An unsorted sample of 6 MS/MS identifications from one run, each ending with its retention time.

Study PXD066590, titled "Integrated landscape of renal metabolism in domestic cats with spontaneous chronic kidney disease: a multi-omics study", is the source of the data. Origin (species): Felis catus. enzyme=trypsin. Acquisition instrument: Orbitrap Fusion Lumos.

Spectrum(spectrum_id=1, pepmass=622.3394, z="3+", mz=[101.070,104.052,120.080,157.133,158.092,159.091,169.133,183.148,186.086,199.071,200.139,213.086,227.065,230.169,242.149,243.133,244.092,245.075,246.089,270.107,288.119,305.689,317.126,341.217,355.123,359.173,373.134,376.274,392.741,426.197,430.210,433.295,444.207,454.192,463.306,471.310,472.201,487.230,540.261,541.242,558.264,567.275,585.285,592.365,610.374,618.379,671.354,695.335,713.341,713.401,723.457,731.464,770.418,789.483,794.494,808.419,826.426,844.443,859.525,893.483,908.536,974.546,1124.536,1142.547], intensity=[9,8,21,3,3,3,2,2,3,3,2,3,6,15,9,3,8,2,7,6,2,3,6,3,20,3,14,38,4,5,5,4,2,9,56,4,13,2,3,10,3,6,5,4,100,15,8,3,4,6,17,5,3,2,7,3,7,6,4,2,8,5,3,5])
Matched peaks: 101.070 (Imm-Q), 104.052 (Imm-M), 120.080 (Imm-F), 158.092 (internal NA-CO), 186.086 (internal NA), 227.065 (b2-H2O), 230.169 (intact tag), 242.149 (internal IQ), 244.092 (internal DQ), 245.075 (b2), 246.089 (internal MN), 305.689 (y3^2), 317.126 (internal MNA), 341.217 (internal QVI), 355.123 (b3-H2O), 359.173 (internal LMN), 373.134 (b3), 376.274 (y1), 430.210 (internal LMNA), 444.207 (a4), 454.192 (b4-H2O), 463.306 (y2), 472.201 (b4), 487.230 (internal QLMN), 567.275 (b5-H2O), 585.285 (b5), 592.365 (y3-H2O), 610.374 (y3), 695.335 (b6-H2O), 713.341 (b6), 723.457 (y4), 794.494 (y5), 808.419 (b7-H2O), 826.426 (b7), 908.536 (y6), 1124.536 (b10-H2O), 1142.547 (b10)
Proposed peptide: EDQVIQLMNAIFSK[TMT6plex]
Estimated confidence: 0.99
Other candidates: n/a
Eluted at 161.5 min

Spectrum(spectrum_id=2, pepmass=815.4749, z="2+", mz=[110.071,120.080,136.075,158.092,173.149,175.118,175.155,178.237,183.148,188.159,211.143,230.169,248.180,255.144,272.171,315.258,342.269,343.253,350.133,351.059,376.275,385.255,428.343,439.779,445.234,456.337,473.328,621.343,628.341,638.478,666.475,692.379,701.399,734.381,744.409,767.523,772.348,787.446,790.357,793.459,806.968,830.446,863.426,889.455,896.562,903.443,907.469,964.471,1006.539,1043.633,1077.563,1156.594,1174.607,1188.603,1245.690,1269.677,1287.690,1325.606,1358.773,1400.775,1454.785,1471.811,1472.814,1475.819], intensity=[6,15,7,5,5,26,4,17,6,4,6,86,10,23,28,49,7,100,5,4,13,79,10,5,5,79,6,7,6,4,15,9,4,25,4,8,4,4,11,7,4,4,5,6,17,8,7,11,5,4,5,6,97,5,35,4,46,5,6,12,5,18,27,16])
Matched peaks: 120.080 (Imm-F), 158.092 (y1-NH3), 175.118 (y1), 183.148 (internal LP-CO), 211.143 (internal LP), 230.169 (intact tag), 255.144 (y2-NH3), 272.171 (y2), 315.258 (a1), 343.253 (b1), 350.133 (internal FSD), 385.255 (y3), 428.343 (a2), 456.337 (b2), 638.478 (a4), 666.475 (b4), 734.381 (y6), 767.523 (b5), 863.426 (y7), 896.562 (b6), 964.471 (y8), 1043.633 (b7), 1077.563 (y9), 1156.594 (y10-H2O), 1174.607 (y10), 1245.690 (b9), 1269.677 (y11-H2O), 1287.690 (y11), 1358.773 (b10)
Proposed peptide: [TMT6plex]-ILPITEFSDIPR
Estimated confidence: 0.99
Other candidates: n/a
Eluted at 147.1 min

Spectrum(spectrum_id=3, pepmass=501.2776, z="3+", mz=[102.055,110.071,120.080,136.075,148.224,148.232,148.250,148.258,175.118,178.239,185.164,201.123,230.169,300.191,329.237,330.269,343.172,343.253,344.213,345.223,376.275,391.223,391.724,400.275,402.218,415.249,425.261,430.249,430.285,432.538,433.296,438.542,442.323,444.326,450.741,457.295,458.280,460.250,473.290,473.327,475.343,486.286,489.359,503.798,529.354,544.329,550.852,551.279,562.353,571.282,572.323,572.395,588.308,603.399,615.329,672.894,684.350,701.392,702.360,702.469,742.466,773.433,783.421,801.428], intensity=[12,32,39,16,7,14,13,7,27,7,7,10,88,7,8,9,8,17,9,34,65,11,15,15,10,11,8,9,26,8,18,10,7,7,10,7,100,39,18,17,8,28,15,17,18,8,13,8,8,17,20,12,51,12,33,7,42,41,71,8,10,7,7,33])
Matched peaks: 102.055 (Imm-E), 175.118 (y1), 230.169 (intact tag), 300.191 (internal SVL), 345.223 (y3), 415.249 (b2), 460.250 (y4), 486.286 (b3), 571.282 (y5-NH3), 588.308 (y5), 615.329 (b4), 684.350 (b5-H2O), 701.392 (y6), 702.360 (b5), 773.433 (a6), 783.421 (b6-H2O), 801.428 (b6)
Proposed peptide: [TMT6plex]-QGAESVLQN[Deamidated]GLR
Estimated confidence: 0.99
Other candidates: n/a
Eluted at 61.0 min

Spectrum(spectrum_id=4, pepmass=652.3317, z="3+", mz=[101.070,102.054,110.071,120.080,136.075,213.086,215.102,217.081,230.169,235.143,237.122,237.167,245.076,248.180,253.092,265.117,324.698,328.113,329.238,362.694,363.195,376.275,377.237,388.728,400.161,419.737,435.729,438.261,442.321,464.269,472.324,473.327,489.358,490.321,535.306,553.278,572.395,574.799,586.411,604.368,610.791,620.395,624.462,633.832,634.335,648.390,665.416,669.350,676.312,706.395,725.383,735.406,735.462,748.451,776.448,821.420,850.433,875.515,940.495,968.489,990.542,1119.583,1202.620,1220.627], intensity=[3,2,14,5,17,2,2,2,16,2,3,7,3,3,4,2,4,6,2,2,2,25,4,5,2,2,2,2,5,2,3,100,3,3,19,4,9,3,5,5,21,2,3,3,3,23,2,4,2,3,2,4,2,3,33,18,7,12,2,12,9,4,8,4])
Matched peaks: 110.071 (Imm-H), 120.080 (Imm-F), 217.081 (internal TD), 230.169 (intact tag), 237.167 (y2^2), 253.092 (internal HD), 376.275 (y1), 377.237 (b1), 400.161 (internal DFH), 473.327 (y2), 490.321 (b2), 553.278 (b7^2), 604.368 (y3), 610.791 (b8^2), 676.312 (b9^2), 706.395 (b4), 735.406 (y4), 821.420 (b5), 850.433 (y5), 940.495 (a6), 968.489 (b6)
Proposed peptide: [TMT6plex]-FITDDFHDMMPK[TMT6plex]
Estimated confidence: 0.99
Other candidates: n/a
Eluted at 131.9 min

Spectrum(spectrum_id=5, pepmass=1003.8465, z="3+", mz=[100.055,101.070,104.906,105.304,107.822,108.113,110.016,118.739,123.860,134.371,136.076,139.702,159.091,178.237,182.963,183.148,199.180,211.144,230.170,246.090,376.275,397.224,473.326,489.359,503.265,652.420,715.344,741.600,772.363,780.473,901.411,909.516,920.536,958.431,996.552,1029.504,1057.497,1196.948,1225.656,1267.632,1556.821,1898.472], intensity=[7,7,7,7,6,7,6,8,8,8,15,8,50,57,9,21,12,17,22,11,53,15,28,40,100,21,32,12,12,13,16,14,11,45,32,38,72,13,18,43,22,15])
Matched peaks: 101.070 (Imm-Q), 136.076 (Imm-Y), 159.091 (Imm-W), 183.148 (internal PL-CO), 211.144 (internal PL), 230.170 (intact tag), 376.275 (y1), 397.224 (internal PLW), 489.359 (y2), 503.265 (b3), 652.420 (y3), 715.344 (b5), 772.363 (b6), 780.473 (y4), 901.411 (b7), 909.516 (y5), 958.431 (b8), 996.552 (y6), 1029.504 (a9), 1057.497 (b9), 1225.656 (y8), 1267.632 (b11), 1556.821 (y11)
Proposed peptide: [TMT6plex]-TGDPN[Deamidated]GEGVPLWPAYTQSEQYLK[TMT6plex]
Estimated confidence: 0.98
Other candidates: n/a
Eluted at 147.7 min

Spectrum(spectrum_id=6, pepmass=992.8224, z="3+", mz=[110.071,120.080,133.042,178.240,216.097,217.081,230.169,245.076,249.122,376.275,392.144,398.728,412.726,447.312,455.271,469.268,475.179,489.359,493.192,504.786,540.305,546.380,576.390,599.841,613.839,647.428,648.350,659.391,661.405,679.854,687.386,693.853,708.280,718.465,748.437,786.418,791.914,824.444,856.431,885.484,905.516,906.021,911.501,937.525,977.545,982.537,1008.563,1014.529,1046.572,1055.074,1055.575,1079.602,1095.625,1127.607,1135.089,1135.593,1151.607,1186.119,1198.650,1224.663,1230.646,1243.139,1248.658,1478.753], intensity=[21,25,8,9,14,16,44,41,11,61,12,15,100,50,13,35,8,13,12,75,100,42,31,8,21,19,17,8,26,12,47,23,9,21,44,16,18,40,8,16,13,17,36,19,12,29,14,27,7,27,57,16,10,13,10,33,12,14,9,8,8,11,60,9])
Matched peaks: 120.080 (Imm-F), 133.042 (Imm-C(cam)), 217.081 (a2), 230.169 (intact tag), 245.076 (b2), 376.275 (y1), 392.144 (b3), 447.312 (y2), 475.179 (b4-H2O), 493.192 (b4), 546.380 (y3), 661.405 (y4), 708.280 (b6), 748.437 (y5), 786.418 (internal PSDK[TMT6plex]E), 885.484 (internal PSDK[TMT6plex]EV), 905.516 (y12^2), 906.021 (y12^2 13C), 911.501 (y6), 982.537 (y7), 1055.074 (y15^2), 1055.575 (y15^2 13C), 1095.625 (y8), 1135.089 (y16^2), 1224.663 (y9)
Proposed peptide: DEFTNTC[Carbamidomethyl]PSDK[TMT6plex]EVEIAYSDVAK[TMT6plex]
Estimated confidence: 0.99
Other candidates: n/a
Eluted at 118.6 min